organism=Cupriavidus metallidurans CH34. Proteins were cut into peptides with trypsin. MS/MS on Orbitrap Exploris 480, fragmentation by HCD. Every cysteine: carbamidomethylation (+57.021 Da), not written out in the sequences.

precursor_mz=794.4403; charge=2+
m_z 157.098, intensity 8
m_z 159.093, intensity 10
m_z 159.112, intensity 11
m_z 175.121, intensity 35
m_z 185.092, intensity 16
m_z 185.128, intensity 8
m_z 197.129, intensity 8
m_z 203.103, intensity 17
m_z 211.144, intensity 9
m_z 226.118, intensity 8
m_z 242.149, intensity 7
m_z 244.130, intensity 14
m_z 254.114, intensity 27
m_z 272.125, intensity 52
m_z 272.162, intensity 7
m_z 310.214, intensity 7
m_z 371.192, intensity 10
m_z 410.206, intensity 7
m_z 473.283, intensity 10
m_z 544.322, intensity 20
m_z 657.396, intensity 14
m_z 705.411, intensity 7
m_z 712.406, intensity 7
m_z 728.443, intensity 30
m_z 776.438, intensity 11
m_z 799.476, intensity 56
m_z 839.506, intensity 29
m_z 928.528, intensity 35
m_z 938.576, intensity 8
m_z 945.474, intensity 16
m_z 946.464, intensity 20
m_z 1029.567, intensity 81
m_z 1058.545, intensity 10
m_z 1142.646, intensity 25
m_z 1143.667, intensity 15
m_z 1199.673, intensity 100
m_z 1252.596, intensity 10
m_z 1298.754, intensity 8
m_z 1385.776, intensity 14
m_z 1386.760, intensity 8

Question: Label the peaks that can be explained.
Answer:
175.121  y1 +R
473.283  y4 +NIA
544.322  y5 +A
657.396  y6 +L
728.443  y7 +A
799.476  y8 +A
928.528  y9 +E
1029.567  y10 +T
1142.646  y11 +L
1199.673  y12 +G
1298.754  y13 +V
1385.776  y14 +S
203.103  b2 +TT
185.092  b2-H2O
272.125  b3-H2O
371.192  b4-H2O
157.098  int. VG
185.128  int. AL
226.118  int. SVG-H2O
244.130  int. SVG
272.162  int. GLT

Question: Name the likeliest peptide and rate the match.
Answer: TTSVGLTEAALANIAR [99%]